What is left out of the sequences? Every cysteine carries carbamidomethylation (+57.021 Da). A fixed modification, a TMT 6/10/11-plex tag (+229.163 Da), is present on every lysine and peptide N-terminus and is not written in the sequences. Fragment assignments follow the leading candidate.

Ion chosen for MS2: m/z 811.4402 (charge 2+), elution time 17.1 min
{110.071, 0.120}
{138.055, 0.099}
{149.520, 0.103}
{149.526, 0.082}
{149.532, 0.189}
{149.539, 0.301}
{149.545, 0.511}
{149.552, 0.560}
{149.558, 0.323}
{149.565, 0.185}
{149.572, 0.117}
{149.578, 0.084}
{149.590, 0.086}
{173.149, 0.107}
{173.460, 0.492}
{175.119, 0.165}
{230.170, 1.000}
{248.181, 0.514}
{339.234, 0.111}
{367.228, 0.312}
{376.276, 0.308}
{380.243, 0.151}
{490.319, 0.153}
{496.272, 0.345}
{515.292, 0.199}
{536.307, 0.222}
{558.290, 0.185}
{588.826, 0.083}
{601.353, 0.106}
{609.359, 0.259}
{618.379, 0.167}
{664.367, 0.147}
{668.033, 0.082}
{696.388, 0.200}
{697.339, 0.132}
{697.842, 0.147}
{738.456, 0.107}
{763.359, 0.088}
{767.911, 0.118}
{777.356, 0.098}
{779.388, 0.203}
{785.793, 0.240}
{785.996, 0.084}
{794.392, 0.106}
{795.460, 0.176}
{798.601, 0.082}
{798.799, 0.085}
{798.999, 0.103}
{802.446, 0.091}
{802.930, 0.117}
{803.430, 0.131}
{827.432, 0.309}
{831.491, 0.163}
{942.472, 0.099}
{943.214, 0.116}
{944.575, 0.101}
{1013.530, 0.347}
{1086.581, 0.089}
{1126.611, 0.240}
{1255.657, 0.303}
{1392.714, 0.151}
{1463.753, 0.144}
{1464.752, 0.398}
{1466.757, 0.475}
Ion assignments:
- imm H, 110.071
- tag ion, 230.170
- a1, 339.234
- b1, 367.228
- y1, 376.276
- b2, 496.272
- y2, 536.307
- b3, 609.359
- y3, 664.367
- b4, 696.388
- b5, 795.460
- prec-H2O 2+, 802.446
- prec-NH3 2+, 802.930
- prec-NH3 2+ iso1, 803.430
- y4, 827.432
- y6, 1013.530
- b7, 1086.581
- y7, 1126.611
- y8, 1255.657
Top candidate: HEISVYQCK
Est. probability: 0.99
PTMs: only the fixed ones | Theoretical neutral mass: 1620.8700 Da | Precursor error: -2.5 ppm | Bond coverage: 8 of 8 | Protein's organism: Homo sapiens | Specificity: one end was not made by the enzyme | Order not shown by the fragments: none

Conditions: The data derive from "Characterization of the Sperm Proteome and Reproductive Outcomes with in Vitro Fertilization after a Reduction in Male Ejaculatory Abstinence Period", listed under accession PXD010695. Sampled organism(s): Homo sapiens. Experimental condition: material: sperm from semen; clinical group: normal. Protease: trypsin. Mass spectrometer Orbitrap Fusion, fragmentation HCD.